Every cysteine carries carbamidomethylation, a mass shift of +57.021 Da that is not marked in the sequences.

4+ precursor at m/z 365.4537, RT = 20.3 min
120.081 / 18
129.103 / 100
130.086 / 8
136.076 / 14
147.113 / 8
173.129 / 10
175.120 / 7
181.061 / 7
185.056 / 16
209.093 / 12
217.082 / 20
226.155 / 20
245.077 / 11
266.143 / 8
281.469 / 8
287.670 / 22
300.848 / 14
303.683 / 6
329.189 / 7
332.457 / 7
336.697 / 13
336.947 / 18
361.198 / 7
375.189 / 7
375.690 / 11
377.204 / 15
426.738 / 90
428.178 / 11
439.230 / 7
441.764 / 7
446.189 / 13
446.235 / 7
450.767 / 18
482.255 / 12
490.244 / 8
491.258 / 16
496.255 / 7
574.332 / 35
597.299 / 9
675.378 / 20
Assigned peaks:
129.103	y1-H2O
574.332	y5
287.670	y5++
675.378	y6
336.947	y12++++ isotope
450.767	y8++
300.848	y8+++
446.189	b4
336.697	y12++++
428.178	b4-H2O
147.113	y1
130.086	y1-NH3
329.189	y6-H2O++
361.198	parent-NH3++++
441.764	y8-H2O++
Sequences that fit:
  DDKSLPKTPSRSK (very likely)
Molecular formula: C61H107N19O22 | Error: +1.3 ppm | Share of listed intensity explained: 46% | From protein: AT-rich interactive domain-containing protein 4A isoform X2 (LOC113504862, A0A7E5WQX1) | Position in protein: 783-795 | Taxon: Trichoplusia ni | Measured neutral mass: 1457.786 Da

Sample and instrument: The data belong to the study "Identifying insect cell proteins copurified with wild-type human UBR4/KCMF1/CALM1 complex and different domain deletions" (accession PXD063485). Sample from Trichoplusia ni. Recorded for this sample: strain: High Five cells; material: purified recombinant human UBR4/KCMF1/CALM1 complex with copurified insect proteins; extract: HisTrap affinity and size-exclusion purification. The peptides come from proteins digested with Asp-N. Instrument: Orbitrap Exploris 480 (fragmentation by HCD).